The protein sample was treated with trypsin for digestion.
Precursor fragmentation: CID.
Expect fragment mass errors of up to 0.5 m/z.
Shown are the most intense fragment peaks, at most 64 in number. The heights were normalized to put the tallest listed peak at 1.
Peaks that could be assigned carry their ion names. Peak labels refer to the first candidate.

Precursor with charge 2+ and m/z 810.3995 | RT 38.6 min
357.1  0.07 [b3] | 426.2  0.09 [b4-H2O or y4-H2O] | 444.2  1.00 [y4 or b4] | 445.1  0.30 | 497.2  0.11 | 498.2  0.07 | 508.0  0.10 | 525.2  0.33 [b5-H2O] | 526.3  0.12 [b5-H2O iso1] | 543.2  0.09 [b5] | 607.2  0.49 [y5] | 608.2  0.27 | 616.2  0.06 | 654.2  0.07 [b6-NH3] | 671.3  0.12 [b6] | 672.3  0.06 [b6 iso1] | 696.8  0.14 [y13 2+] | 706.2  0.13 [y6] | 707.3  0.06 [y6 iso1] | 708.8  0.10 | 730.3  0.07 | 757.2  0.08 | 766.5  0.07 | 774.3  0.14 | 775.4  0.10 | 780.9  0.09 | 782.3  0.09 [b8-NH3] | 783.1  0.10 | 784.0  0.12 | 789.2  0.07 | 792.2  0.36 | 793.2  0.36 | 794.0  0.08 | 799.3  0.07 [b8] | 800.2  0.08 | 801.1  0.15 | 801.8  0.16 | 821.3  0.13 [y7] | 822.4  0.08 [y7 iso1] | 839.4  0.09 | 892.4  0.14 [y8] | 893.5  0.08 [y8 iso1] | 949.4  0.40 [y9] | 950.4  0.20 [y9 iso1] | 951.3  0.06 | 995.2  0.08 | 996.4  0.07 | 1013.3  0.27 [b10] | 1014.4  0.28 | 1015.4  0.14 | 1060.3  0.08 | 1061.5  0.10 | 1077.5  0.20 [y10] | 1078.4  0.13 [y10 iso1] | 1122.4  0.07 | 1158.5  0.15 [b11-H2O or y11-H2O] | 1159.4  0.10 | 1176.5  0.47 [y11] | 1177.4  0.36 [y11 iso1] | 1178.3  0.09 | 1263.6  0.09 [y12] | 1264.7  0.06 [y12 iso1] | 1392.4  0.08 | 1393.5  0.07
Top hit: NIESVQGADVYPAEK
Est. probability: 99%
Bond coverage: 9 of 14
Precursor neutral mass: 1618.784 Da
Residues the ladder does not order: N1-I2, Y11-K15